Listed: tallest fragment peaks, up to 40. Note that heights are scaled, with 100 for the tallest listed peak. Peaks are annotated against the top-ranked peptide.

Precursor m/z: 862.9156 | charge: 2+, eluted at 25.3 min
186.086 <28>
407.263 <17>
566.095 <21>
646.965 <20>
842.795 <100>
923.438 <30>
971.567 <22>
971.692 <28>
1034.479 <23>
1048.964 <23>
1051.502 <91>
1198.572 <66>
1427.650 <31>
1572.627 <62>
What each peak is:
407.26 → y3
923.44 → y8
1051.50 → y9
1198.57 → y10
186.09 → b2
1034.48 → y9-NH3
Possible sequences:
1. GQLNNFQDENSAFIK: 90%
Modified residues: none | Elemental formula: C75H113N21O26 | Precursor error: +0.0 ppm | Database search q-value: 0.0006 | Precursor neutral mass: 1723.817 Da | Order not shown by the fragments: G1-Q2, L3-N5, D8-A12, F13-K15

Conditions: Species sampled: Spironucleus salmonicida. Experimental condition: extract: native anti-HA co-immunoprecipitation eluate. Peptides were generated by digestion with trypsin. Spectrometer: Orbitrap Fusion Lumos.